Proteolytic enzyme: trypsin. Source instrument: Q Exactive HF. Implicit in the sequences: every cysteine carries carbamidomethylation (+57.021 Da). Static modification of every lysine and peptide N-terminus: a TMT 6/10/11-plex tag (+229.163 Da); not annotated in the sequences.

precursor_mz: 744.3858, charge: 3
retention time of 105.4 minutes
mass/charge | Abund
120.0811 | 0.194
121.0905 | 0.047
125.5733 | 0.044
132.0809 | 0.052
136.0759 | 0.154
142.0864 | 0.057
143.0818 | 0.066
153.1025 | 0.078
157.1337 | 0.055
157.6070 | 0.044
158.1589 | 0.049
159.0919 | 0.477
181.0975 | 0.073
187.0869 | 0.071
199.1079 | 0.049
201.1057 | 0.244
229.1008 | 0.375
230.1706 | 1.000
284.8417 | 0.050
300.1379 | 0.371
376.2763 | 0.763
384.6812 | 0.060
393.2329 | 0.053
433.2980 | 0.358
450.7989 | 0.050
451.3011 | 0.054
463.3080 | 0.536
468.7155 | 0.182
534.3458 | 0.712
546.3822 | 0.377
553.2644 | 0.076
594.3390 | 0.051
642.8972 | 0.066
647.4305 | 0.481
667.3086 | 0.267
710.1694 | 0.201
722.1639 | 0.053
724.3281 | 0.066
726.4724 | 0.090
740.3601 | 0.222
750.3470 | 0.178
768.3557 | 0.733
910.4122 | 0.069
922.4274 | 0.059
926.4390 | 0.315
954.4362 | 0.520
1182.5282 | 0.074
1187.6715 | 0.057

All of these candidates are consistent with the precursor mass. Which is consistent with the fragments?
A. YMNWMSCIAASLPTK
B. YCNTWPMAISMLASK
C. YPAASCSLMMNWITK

Option: B; peptide: YCNTWPMAISMLASK. b and y ion matches: 2 for A, 10 for B and 2 for C.

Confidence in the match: 99%
Annotation:
* 136.0759 = imm Y
* 159.0919 = imm W
* 201.1057 = int PM-28
* 229.1008 = int PM
* 230.1706 = cleaved tag
* 300.1379 = int PMA
* 376.2763 = y1
* 393.2329 = b1
* 463.3080 = y2
* 534.3458 = y3
* 553.2644 = b2
* 647.4305 = y4
* 667.3086 = b3
* 740.3601 = a4
* 750.3470 = b4-18
* 768.3557 = b4
* 926.4390 = a5
* 954.4362 = b5
* 1182.5282 = b7